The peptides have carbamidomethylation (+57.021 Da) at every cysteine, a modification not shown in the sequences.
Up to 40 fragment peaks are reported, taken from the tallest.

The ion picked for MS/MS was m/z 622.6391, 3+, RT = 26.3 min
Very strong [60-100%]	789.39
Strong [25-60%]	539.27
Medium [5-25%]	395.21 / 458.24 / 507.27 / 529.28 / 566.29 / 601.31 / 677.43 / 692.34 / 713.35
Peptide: GLGM[+15.9949]HVITHDPYAPADR (90%)
Mass error: +3.5 ppm
Bonds covered: 4 of 16
Neutral mass: 1864.895 Da
Order not shown by the fragments: G1-D10, P14-R17
Ion assignments:
789.39 → y7
539.27 → b10^2
458.24 → y4
529.28 → y5
692.34 → y6
601.31 → parent-64^3

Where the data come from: The biological source of the sample is Arabidopsis thaliana. Sample conditions: strain: Col-0; time: 2.5 weeks growth; medium: soil, 16 hour photoperiod. Proteins were subjected to digestion with trypsin. MS instrument: Q Exactive.